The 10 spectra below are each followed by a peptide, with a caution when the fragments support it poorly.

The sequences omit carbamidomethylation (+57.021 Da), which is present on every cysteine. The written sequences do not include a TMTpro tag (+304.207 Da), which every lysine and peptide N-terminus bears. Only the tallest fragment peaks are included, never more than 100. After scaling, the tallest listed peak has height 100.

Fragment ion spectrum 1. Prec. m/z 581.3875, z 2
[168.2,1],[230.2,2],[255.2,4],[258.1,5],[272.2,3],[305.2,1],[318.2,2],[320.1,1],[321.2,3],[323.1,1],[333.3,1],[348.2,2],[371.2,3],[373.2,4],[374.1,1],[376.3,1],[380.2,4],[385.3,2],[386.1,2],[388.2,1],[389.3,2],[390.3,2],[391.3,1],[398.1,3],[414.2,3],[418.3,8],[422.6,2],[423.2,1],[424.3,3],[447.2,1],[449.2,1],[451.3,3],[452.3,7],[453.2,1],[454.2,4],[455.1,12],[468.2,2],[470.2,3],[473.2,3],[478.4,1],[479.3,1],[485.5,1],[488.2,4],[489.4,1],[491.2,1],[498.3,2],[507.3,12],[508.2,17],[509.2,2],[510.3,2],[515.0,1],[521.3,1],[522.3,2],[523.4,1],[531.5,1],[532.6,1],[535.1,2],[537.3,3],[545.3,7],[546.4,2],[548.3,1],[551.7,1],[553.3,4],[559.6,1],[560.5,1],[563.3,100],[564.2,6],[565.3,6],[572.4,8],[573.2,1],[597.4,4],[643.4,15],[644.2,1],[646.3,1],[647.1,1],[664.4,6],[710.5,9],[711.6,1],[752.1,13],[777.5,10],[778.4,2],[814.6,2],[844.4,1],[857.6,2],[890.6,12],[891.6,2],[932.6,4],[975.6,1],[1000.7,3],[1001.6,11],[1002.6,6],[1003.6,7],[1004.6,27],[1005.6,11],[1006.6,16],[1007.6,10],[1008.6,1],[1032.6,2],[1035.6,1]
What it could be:
- FIVIIPR	highly likely, 90%
Chemical formula: C51[13C]7H97N11[15N]2O11; Mass error: -0.1 ppm; Taxon: Homo sapiens
Annotated peaks: 890.6 [b5], 777.5 [b4], 710.5 [y6], 572.4 [p-H2O^2], 452.3 [b1], 664.4 [b3], 565.3 [b2], 255.2 [y2-NH3], 597.4 [y5], 424.3 [a1], 537.3 [a2], 272.2 [y2], 778.4 [b4+i], 891.6 [b5+i], 453.2 [b1+i], 711.6 [y6+i]

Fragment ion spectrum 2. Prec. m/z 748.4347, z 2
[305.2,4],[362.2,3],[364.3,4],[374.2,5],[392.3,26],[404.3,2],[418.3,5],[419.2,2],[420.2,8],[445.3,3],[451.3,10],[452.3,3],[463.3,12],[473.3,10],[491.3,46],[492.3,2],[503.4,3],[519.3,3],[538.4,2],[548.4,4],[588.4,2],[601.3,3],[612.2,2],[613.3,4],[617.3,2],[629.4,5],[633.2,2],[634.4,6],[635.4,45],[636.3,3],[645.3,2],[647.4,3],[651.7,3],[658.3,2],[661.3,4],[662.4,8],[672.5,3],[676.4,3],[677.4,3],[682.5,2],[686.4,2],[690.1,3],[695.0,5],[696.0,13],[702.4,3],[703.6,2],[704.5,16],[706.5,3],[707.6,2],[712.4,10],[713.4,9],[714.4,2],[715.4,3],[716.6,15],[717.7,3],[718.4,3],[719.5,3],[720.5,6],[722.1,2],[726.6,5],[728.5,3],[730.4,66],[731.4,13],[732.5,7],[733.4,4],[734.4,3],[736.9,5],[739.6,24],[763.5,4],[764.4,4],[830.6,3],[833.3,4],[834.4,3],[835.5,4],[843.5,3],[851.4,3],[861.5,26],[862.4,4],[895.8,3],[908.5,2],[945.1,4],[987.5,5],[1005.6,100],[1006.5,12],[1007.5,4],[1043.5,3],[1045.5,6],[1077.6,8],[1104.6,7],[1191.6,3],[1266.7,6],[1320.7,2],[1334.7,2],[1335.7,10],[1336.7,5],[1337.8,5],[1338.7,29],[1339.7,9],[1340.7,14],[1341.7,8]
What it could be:
- SVPGSEPSK	almost certain, 99%
Chemical formula: C53[13C]14H112N12[15N]4O21; Mass error: +0.6 ppm; Taxon: Homo sapiens
Annotated peaks: 1005.6 [y7], 491.3 [b2], 635.4 [y3], 392.3 [b1], 861.5 [b6], 739.6 [p-H2O^2], 704.5 [a5], 463.3 [a2], 1006.5 [y7+i], 473.3 [b2-H2O], 451.3 [y1], 1104.6 [y8], 1045.5 [b8], 764.4 [y4], 364.3 [a1], 862.4 [b6+i], 851.4 [y5], 636.3 [y3+i], 843.5 [b6-H2O], 452.3 [y1+i], 645.3 [b4], 588.4 [b3], 538.4 [y2], 492.3 [b2+i], 908.5 [y6]

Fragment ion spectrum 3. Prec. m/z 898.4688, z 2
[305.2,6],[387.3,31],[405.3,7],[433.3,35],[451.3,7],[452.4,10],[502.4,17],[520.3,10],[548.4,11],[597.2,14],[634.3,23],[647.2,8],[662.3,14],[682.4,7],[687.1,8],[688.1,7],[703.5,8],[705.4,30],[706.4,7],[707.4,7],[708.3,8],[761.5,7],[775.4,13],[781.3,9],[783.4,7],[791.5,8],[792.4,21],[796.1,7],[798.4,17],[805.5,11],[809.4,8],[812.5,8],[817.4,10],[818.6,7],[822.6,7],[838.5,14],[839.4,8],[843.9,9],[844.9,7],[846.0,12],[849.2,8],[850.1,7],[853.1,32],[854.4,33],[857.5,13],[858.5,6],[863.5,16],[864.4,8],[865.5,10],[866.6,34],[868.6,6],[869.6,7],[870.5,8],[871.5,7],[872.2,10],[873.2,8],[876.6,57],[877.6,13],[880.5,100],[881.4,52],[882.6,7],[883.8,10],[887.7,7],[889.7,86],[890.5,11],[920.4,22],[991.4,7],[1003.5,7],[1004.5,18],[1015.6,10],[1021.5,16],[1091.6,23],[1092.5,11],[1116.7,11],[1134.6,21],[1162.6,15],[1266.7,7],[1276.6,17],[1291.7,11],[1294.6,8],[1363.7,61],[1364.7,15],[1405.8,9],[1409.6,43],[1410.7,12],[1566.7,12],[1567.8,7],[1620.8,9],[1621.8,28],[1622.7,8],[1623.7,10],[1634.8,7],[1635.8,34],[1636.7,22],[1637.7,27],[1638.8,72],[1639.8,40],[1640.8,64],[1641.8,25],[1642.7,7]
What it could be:
- QSNASQTLCDIVR	almost certain, 99%
Chemical formula: C67[13C]7H127N21[15N]2O26S; Mass error: +0.6 ppm; Taxon: Homo sapiens
Annotated peaks: 889.7 [p-H2O^2], 1363.7 [y12], 876.6 [y7], 1409.6 [b10], 433.3 [b1], 387.3 [y3], 705.4 [b4], 1621.8 [b12], 634.3 [b3], 1091.6 [y9], 920.4 [b6], 792.4 [b5], 1134.6 [b8], 1004.5 [y8], 502.4 [y4 or b2-H2O], 1276.6 [y11 or b9-H2O], 1021.5 [b7], 1162.6 [y10], 1364.7 [y12+i], 662.3 [y5], 877.6 [y7+i], 775.4 [y6 or b5-NH3], 1410.7 [b10+i], 1092.5 [y9+i], 1116.7 [b8-H2O], 520.3 [b2], 1622.7 [b12+i], 1294.6 [b9], 1003.5 [b7-H2O], 405.3 [a1], 682.4 [y12^2], 706.4 [b4+i], 1266.7 [a9]

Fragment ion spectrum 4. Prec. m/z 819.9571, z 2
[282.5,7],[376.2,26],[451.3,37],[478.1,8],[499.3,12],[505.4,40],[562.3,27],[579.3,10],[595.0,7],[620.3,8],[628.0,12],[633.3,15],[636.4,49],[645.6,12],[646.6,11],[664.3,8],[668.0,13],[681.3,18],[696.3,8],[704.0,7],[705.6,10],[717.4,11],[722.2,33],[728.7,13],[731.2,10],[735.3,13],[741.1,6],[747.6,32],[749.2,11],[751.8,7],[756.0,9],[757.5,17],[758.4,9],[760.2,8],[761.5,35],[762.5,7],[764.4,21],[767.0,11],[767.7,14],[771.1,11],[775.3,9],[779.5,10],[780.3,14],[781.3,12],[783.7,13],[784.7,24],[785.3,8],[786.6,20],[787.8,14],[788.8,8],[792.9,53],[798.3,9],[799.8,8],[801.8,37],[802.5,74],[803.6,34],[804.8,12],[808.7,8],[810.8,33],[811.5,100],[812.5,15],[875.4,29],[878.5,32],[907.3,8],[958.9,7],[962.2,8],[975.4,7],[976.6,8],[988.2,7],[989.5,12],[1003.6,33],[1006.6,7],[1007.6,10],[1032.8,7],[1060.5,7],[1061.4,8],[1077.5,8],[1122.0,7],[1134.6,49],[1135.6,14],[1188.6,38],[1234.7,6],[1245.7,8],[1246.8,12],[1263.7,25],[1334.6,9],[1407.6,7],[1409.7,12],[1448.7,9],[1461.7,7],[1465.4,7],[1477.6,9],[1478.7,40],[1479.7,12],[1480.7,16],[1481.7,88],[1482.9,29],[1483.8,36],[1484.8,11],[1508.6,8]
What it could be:
- AEGAQNQGQK	almost certain, 99%
Chemical formula: C56[13C]14H117N17[15N]4O23; Mass error: +0.9 ppm; Taxon: Homo sapiens
Annotated peaks: 636.4 [y3], 1134.6 [y8], 505.4 [b2], 1188.6 [b9], 451.3 [y1], 761.5 [b5], 810.8 [p-H2O^2], 1003.6 [b7], 878.5 [y5], 875.4 [b6], 562.3 [b3], 376.2 [b1], 1263.7 [y9], 764.4 [y4], 633.3 [b4], 1135.6 [y8+i], 989.5 [y6-NH3], 579.3 [y2], 1077.5 [y7], 1245.7 [y9-H2O], 1006.6 [y6], 762.5 [b5+i]

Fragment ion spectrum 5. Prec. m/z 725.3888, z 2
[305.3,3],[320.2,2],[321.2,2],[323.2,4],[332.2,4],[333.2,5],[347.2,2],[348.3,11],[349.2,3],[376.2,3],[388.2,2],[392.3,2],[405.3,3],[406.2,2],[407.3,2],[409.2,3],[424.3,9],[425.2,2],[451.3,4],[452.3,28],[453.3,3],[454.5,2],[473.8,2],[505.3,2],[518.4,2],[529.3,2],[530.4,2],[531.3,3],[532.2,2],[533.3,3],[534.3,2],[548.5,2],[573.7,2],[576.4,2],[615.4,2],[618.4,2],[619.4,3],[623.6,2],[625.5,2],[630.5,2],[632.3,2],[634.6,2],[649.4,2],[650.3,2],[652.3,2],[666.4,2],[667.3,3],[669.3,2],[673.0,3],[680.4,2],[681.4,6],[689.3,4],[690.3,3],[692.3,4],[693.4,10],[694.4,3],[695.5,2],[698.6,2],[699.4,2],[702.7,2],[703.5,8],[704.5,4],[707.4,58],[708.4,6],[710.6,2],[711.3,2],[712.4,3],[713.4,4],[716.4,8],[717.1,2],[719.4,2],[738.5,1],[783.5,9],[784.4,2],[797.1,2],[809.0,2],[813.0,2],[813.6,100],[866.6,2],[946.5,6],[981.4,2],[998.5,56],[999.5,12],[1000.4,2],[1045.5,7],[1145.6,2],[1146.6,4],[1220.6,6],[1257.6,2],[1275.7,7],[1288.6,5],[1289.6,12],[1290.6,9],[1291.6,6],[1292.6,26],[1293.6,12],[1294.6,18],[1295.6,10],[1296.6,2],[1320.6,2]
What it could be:
- FPYAYVTER	almost certain, 99%
Chemical formula: C63[13C]7H101N13[15N]2O18; Mass error: +0.4 ppm; Taxon: Homo sapiens
Annotated peaks: 998.5 [y8], 452.3 [b1], 999.5 [y8+i], 424.3 [a1], 783.5 [b4], 716.4 [p-H2O^2], 1045.5 [b6], 1275.7 [b8], 946.5 [b5], 451.3 [y7^2], 1146.6 [b7], 453.3 [b1+i], 712.4 [b3], 531.3 [b2-H2O], 405.3 [y3], 667.3 [y5], 784.4 [b4+i], 1257.6 [b8-H2O], 388.2 [y3-NH3]

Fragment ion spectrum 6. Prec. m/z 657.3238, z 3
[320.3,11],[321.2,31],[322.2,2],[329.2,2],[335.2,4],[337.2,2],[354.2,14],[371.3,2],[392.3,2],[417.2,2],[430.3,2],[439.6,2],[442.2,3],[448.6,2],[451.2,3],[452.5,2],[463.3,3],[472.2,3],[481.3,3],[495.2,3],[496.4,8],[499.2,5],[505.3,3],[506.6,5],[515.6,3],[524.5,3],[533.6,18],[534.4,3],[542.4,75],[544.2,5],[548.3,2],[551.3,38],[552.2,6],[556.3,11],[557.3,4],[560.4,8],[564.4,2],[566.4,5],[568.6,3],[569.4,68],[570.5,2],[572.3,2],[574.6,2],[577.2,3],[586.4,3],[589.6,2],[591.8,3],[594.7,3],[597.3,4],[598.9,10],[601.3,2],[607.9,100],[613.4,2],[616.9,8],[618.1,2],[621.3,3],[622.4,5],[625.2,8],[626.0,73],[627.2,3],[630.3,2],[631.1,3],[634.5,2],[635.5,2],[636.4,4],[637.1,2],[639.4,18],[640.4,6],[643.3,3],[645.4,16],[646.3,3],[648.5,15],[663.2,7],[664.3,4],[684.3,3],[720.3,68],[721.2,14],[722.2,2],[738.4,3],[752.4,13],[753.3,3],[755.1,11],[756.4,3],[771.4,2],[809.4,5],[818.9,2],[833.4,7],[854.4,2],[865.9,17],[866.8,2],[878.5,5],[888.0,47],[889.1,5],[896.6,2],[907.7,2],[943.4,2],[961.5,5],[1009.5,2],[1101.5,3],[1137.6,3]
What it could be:
- SCSLGSLGALGPACCR	highly likely, 90%
Chemical formula: C73[13C]7H137N23[15N]2O26S3; Mass error: -0.4 ppm; Taxon: Homo sapiens
Annotated peaks: 626.0 [b10^2], 569.4 [b9^2], 720.3 [y6], 533.6 [b8^2], 639.4 [b3], 645.4 [b11-H2O^2 or y5-H2O], 721.2 [y6+i], 752.4 [b4], 320.3 [b3^2], 663.2 [y5], 833.4 [y7], 640.4 [b3+i], 961.5 [y9], 878.5 [b6-H2O], 335.2 [y2], 1137.6 [b9], 495.2 [y3], 753.3 [b4+i], 1009.5 [b7], 896.6 [b6]

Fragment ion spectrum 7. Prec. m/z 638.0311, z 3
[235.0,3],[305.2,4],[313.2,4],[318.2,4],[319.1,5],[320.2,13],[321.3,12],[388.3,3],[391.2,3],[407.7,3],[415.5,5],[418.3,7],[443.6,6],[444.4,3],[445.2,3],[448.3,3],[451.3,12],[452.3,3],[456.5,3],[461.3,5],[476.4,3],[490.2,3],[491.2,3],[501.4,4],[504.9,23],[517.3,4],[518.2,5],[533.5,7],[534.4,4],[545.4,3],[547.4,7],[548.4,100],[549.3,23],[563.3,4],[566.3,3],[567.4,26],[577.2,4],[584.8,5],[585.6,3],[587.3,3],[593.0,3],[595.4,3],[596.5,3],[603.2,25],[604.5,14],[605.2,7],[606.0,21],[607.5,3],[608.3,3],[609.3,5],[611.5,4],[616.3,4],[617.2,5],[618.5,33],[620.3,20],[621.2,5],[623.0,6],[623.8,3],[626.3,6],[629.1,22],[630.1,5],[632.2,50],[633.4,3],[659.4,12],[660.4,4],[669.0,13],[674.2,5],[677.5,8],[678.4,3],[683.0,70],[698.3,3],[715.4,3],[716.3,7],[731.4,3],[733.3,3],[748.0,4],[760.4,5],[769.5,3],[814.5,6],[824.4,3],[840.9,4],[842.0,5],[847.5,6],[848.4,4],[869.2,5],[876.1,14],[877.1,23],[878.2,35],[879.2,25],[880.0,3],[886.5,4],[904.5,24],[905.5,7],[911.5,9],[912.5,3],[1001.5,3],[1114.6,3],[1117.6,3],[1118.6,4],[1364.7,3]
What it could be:
- LVDQSGPPHEPK	almost certain, 99%
Chemical formula: C73[13C]14H140N18[15N]4O25; Mass error: +0.2 ppm; Taxon: Homo sapiens
Annotated peaks: 548.4 [y2], 683.0 [b10^2], 632.2 [p-H2O^3], 618.5 [b9^2], 904.5 [b6], 504.9 [y6^2], 549.3 [y2+i], 604.5 [a3], 451.3 [y1], 659.4 [y3-H2O], 911.5 [y5], 677.5 [y3], 905.5 [b6+i], 418.3 [b1], 847.5 [b5], 814.5 [y4], 760.4 [b4], 748.0 [y11^2], 517.3 [b2], 886.5 [b6-H2O], 848.4 [b5+i], 698.3 [y10^2], 1001.5 [b7], 678.4 [y3+i], 912.5 [y5+i], 1364.7 [b10], 452.3 [y1+i], 731.4 [b11^2]

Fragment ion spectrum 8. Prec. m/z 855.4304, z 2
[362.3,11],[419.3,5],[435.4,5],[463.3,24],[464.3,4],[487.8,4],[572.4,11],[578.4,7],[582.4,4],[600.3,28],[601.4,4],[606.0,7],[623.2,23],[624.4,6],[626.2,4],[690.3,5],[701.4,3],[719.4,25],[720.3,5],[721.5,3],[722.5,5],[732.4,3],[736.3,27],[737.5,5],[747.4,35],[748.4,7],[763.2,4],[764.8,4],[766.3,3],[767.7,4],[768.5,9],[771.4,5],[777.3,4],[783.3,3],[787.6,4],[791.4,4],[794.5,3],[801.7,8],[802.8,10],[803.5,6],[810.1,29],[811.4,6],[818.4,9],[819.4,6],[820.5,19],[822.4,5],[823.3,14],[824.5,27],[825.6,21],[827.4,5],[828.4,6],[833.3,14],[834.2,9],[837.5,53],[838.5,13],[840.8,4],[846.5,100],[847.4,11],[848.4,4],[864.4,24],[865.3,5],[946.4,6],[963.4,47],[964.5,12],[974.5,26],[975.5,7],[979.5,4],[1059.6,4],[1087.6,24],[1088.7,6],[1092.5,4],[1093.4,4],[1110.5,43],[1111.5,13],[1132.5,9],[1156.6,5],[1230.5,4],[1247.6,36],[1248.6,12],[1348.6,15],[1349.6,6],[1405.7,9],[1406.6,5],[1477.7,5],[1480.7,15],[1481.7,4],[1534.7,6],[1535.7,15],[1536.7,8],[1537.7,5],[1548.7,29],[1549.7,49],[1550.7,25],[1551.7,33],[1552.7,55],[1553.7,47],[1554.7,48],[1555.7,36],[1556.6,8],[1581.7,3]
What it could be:
- GTHFVQLCCQR	almost certain, 99%
Chemical formula: C66[13C]7H117N21[15N]2O20S2; Mass error: +0.0 ppm; Taxon: Homo sapiens
Annotated peaks: 846.5 [p-H2O^2], 963.4 [y7], 1110.5 [y8], 1247.6 [y9], 747.4 [b4], 600.3 [b3], 736.3 [y5], 974.5 [b6], 719.4 [a4], 1087.6 [b7], 463.3 [b2 or y3], 864.4 [y6], 623.2 [y4], 1348.6 [y10], 1535.7 [b10], 1111.5 [y8+i], 964.5 [y7+i], 1248.6 [y9+i], 362.3 [b1], 572.4 [a3], 768.5 [b10^2], 1536.7 [b10+i], 975.5 [b6+i], 748.4 [b4+i], 828.4 [b5-H2O], 1349.6 [y10+i], 946.4 [y7-NH3], 1088.7 [b7+i], 435.4 [a2], 865.3 [y6+i], 737.5 [y5+i], 1092.5 [y8-H2O], 582.4 [b3-H2O], 1059.6 [a7], 601.4 [b3+i]

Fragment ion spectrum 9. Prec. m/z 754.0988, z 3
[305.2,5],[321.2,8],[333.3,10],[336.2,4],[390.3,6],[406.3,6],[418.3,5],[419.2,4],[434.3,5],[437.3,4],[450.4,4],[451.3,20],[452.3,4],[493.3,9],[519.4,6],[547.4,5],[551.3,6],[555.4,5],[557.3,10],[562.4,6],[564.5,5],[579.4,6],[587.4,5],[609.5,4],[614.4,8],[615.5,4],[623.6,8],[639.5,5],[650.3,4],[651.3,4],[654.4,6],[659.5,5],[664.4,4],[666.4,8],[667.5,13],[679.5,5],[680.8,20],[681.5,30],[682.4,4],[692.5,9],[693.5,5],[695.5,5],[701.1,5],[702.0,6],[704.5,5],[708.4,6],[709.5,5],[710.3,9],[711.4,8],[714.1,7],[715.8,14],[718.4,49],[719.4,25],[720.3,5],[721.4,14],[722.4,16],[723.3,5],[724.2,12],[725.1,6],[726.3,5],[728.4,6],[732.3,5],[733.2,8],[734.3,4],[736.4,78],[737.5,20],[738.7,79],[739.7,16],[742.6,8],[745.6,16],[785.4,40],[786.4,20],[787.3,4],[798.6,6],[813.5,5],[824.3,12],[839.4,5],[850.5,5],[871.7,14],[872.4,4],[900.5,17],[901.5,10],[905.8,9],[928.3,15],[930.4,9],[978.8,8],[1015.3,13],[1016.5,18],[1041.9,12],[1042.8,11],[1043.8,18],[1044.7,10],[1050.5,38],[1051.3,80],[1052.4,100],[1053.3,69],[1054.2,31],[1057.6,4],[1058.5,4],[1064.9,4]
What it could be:
- TIFFKDDGNYK	almost certain, 99%
Chemical formula: C87[13C]21H165N17[15N]6O28; Mass error: +1.1 ppm; Taxon: Aequorea victoria
Annotated peaks: 738.7 [b7^2], 785.4 [y4], 451.3 [y1], 680.8 [b6^2], 786.4 [y4+i], 900.5 [y5], 928.3 [y10^2], 871.7 [y9^2], 824.3 [b9^2], 901.5 [y5+i], 905.8 [b10^2], 710.3 [y3-H2O], 666.4 [b3], 614.4 [y2], 623.6 [b5^2], 728.4 [y3], 406.3 [b1], 519.4 [b2], 813.5 [b4], 452.3 [y1+i]

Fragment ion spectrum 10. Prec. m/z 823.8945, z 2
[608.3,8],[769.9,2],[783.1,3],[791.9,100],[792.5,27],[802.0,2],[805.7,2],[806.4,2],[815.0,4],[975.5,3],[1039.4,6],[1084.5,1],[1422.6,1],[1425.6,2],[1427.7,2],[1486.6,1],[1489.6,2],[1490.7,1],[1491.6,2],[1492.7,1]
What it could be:
- STDTSCQM[+15.9949]AGLR	about even, 60%
Annotated peaks: 608.3 [b3], 1039.4 [y9], 815.0 [p-H2O^2], 1084.5 [b7]

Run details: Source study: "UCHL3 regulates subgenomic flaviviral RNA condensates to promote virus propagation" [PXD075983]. The biological material was derived from Homo sapiens. The study asks which host proteins associate with Zika virus subgenomic flaviviral RNA (sfRNA) during infection. HEK293 cells expressing a BoxB-tagged sfRNA or a control RNA motif together with the BASU biotin ligase were infected with Zika virus or mock-infected, and biotinylated proteins were captured on streptavidin and quantified by isobaric-labelled LC-MS/MS. Experimental condition: strain: HEK293; material: streptavidin pulldown of cell lysate; extract: biotinylated proteins (BASU proximity labelling, streptavidin enrichment); mixed conditions: ZIKV sfRNA-BoxB or control RNA motif, Zika virus or mock infection. Protein digestion was performed with trypsin. Mass spectrometer Q Exactive HF, fragmentation CID. The fragment scans are low resolution (about ±0.5 m/z).